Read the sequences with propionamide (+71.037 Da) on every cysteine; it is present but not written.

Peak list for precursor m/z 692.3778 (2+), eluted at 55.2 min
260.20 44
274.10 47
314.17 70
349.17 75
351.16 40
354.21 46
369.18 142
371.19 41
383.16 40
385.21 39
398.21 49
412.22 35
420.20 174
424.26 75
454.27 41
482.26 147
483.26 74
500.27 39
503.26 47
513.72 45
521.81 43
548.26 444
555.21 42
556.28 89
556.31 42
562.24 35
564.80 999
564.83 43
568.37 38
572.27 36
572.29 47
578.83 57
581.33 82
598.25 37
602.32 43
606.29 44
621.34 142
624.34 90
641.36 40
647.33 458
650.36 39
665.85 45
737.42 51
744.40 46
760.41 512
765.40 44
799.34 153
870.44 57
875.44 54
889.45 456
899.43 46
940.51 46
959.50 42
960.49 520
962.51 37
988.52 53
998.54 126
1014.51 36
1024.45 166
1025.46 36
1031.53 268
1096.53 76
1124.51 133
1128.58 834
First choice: AALPAAELVQACR - 99%
Elemental formula: C59H102N18O18S; Theoretical neutral mass: 1382.7340 Da; Mass error: +5.1 ppm; Termini: one end was not made by the enzyme
Identified fragments:
* 314.17 = AEL internal
* 349.17 = y2
* 369.18 = PAAE internal
* 385.21 = AAEL internal
* 420.20 = y3
* 424.26 = b5
* 482.26 = PAAEL internal
* 548.26 = y4
* 556.28 = y10-NH3^2
* 564.80 = y10^2
* 581.33 = PAAELV internal
* 621.34 = y11^2
* 624.34 = b7
* 647.33 = y5
* 737.42 = b8
* 760.41 = y6
* 889.45 = y7
* 960.49 = y8
* 1014.51 = y9-NH3
* 1031.53 = y9
* 1128.58 = y10

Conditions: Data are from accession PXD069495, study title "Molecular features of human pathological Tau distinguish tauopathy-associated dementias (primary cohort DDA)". Organism: Homo sapiens. Recorded for this sample: material: cerebral cortex; clinical group: Alzheimer disease; extract: sarkosyl-insoluble fraction. The proteins were cleaved with trypsin. MS instrument: timsTOF Pro.